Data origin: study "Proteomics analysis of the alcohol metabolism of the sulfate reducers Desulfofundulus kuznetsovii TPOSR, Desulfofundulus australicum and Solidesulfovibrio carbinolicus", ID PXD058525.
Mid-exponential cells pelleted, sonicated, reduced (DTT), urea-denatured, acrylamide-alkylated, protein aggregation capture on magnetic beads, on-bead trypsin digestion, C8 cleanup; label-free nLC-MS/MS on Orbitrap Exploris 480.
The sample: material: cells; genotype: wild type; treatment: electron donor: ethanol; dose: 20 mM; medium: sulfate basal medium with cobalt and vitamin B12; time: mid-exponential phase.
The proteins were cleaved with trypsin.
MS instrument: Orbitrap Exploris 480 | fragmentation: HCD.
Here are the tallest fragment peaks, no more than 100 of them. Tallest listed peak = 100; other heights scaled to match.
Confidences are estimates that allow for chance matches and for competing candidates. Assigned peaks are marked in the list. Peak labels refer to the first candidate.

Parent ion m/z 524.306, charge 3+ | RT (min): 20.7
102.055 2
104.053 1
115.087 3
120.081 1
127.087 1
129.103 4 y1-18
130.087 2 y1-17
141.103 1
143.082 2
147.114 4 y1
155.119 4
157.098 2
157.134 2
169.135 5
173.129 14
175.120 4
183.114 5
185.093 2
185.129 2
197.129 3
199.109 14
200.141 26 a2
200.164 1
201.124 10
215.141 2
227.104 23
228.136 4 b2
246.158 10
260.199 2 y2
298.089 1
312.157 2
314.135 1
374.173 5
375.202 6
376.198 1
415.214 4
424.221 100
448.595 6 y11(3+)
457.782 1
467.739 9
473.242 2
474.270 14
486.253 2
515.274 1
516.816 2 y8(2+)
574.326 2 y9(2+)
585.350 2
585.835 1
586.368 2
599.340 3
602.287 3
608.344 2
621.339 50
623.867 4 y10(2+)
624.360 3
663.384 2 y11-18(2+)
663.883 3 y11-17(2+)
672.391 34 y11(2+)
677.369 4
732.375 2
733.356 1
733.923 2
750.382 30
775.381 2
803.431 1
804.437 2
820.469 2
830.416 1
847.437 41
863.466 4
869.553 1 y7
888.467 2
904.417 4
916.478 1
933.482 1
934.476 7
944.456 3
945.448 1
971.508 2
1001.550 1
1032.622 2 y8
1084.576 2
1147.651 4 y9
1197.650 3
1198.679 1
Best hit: NLPVDYKRPDILK
Est. probability: 0.99
Chemical formula: C72H119N19O20
Bonds covered: 7 of 12
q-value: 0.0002
From protein: Small ribosomal subunit protein bS18 (rpsR, A0A4P6HMZ9)
Observed mass: 1569.896 Da
Order taken from the database: N1-L2, K7-I11
Another precursor seems to contribute: LSPEFVEAR, charge 2, m/z 524.28; its peaks: y1 175.120, b2 201.124, y2 246.158, y3 375.202, y4 474.270, y5 621.339, y6 750.382, y7 847.437